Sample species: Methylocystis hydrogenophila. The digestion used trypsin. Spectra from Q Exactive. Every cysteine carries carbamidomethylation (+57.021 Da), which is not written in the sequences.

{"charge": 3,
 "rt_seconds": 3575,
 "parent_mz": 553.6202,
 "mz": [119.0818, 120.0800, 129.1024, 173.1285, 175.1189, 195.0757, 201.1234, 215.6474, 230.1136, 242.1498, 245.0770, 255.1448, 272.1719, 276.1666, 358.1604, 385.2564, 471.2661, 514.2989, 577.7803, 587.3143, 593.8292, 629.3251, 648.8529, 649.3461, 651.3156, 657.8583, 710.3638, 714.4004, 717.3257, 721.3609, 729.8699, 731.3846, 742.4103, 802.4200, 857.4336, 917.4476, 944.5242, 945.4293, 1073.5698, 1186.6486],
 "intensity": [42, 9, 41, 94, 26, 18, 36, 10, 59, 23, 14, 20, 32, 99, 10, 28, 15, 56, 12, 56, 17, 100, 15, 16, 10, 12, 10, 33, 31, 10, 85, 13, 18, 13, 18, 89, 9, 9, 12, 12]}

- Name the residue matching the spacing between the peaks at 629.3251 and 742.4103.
  Subtraction gives 113.0852, which matches the residue mass of leucine or isoleucine (L/I) (113.0841).

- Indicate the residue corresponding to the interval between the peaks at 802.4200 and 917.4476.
  The observed gap, 115.0276, agrees with the residue mass of aspartate (D), 115.0269.

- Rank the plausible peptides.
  {"SLNRPYADIDELPR": 0.99}

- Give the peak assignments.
  a2 173.1285
y1 175.1189
b2 201.1234
int DE 245.0770
y2-NH3 255.1448
y2 272.1719
int IDE 358.1604
y3 385.2564
b4 471.2661
y4 514.2989
y5 629.3251
y12-NH3 2+ 721.3609
y12 2+ 729.8699
b6 731.3846
y6 742.4103
b7 802.4200
y7 857.4336
b8 917.4476

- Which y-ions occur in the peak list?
  y1, y2, y3, y4, y5, y6, y7 and y12.

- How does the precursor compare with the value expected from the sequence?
  By calculation the m/z is 553.6214, which means an error of -2.2 ppm.

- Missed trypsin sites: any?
  None were missed.

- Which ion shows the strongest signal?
  m/z 629.3251 is y5: the last 5 residues (DELPR), charge 1+.